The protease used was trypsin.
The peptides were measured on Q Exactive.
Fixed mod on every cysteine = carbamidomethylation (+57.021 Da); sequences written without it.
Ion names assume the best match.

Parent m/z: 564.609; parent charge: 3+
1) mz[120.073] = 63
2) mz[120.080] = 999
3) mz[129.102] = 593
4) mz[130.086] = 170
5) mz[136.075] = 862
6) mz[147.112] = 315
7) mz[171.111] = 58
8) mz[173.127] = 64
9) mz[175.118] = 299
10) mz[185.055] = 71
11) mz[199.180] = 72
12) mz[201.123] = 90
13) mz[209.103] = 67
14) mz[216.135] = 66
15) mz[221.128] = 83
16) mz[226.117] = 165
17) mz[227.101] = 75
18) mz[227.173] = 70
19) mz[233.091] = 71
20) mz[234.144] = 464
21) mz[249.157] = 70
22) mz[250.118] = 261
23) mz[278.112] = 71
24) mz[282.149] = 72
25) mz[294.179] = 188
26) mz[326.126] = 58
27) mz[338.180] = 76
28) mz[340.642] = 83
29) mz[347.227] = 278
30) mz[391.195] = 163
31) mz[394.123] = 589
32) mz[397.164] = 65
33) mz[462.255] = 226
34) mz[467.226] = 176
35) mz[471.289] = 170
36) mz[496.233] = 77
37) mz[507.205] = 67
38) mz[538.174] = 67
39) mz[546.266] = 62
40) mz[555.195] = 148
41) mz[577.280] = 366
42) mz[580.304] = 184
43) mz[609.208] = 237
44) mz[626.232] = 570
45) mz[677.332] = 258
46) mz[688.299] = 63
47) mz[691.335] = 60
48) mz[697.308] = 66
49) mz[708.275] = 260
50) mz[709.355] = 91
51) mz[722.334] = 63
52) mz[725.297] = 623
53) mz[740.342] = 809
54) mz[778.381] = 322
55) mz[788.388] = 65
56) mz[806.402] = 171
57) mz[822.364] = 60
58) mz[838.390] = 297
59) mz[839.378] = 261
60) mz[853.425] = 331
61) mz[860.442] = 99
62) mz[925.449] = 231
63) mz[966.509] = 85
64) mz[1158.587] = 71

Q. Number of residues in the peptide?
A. Residues: 13.

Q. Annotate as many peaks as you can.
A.
| m/z | ion |
|---|---|
| 175.118 | y1 |
| 338.180 | y2 |
| 282.149 | y4++ |
| 677.332 | y5 |
| 778.381 | y6 |
| 925.449 | y7 |
| 278.112 | b2 |
| 391.195 | b3 |
| 546.266 | y4-NH3 |
| 250.118 | a2 |
| 120.080 | immonium F |
| 136.075 | immonium Y |

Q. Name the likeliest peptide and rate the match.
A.
1. NYLQTFFTNPQYR | 0.99
Probable co-eluting peptide: DNGMHAVIIYDDLSK (3+, m/z 564.28): y1 147.112, y2 234.144, y3 347.227, y4 462.255, b5 555.195, y5 577.280, b6 626.232, b7 725.297, y6 740.342, y7 853.425, y8 966.509